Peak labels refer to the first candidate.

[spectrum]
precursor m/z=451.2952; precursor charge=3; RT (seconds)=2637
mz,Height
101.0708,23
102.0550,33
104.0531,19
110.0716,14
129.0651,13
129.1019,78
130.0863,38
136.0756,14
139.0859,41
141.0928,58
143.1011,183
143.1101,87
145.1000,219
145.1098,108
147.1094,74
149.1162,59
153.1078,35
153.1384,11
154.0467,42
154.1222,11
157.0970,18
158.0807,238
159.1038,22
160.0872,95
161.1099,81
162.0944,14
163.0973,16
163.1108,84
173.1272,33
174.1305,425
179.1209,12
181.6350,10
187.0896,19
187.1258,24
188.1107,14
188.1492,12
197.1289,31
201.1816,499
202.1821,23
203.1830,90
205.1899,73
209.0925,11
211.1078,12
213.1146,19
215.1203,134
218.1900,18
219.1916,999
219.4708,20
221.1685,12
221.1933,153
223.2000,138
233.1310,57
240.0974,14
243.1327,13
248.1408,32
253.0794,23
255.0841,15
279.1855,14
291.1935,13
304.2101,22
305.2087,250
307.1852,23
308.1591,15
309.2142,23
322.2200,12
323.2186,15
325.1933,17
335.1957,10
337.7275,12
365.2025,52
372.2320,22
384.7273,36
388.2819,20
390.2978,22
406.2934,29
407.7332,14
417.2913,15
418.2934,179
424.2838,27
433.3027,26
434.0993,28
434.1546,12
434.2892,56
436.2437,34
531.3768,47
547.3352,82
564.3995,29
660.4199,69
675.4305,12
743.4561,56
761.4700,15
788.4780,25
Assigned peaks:
imm. E	102.0550
intact tag	305.2087
a1+	390.2978
b1+	418.2934
b2+	547.3352
y2+	564.3995
b3+	660.4199
y4-NH3+	675.4305
b5+	788.4780
First choice: (+304.21)-LELGAK(+304.21)I (prob. 30%)

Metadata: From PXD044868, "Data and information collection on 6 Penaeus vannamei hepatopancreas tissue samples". The specimen is from Penaeus vannamei. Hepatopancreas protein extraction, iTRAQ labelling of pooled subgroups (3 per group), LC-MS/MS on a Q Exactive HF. Experimental condition: material: hepatopancreas; treatment: white spot syndrome virus infection; time: 12 h post infection. Protease for the digest: trypsin. What were the spectra measured on? Q Exactive HF.